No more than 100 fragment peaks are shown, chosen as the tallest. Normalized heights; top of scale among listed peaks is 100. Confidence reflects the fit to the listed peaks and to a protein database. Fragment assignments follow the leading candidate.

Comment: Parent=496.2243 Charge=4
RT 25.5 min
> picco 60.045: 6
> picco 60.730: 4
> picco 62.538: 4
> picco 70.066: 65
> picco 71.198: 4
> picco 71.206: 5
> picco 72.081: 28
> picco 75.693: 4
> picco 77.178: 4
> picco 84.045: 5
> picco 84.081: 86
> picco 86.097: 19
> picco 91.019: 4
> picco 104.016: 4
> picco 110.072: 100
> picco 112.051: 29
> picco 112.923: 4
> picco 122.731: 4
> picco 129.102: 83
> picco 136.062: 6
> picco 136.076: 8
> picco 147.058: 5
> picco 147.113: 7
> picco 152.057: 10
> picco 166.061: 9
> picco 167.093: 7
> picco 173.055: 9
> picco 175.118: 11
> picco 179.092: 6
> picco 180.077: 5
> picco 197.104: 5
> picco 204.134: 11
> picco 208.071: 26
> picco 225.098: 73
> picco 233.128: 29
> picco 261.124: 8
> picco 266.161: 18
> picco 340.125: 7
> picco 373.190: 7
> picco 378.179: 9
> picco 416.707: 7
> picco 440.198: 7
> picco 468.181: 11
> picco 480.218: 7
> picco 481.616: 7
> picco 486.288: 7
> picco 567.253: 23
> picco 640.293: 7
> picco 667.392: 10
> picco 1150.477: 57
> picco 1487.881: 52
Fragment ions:
y1 +K	147.11
y2 +G	204.13
y3 +C(+71.04)	378.18
y9	1150.48
y15 4+	440.20
b2 +SH	225.10
b3 +D	340.13
b5 +GA	468.18
b6 +V	567.25
b8 2+ +HK	416.71
y1-H2O	129.10
a1	60.05
a2	197.10
DG internal	173.06
PY-CO internal	233.13
PY internal	261.12
HK internal	266.16
immonium P	70.07
immonium V	72.08
immonium K-NH3	84.08
immonium H	110.07
immonium Y	136.08
Candidates, best first:
1. SHDGAVHKPYNC(+71.04)SHC(+71.04)GK	firm
PTMs: propionamide on C12 and propionamide on C15
Calculated mass: 1980.8683 Da
Mass error: -0.1 ppm
Intensity explained: 70%
Bond coverage: 8 of 16
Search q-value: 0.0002
From protein: Myc-associated zinc finger protein (MAZ, P56270)
Position in protein: 328-344
Species: Homo sapiens

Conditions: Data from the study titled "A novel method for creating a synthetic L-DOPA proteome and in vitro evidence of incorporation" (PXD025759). Material from Homo sapiens was analysed. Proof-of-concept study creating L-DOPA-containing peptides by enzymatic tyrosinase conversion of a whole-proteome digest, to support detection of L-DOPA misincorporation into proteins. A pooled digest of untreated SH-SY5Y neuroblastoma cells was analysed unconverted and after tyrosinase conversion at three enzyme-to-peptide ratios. Protease: trypsin. The measurements were made on Q Exactive.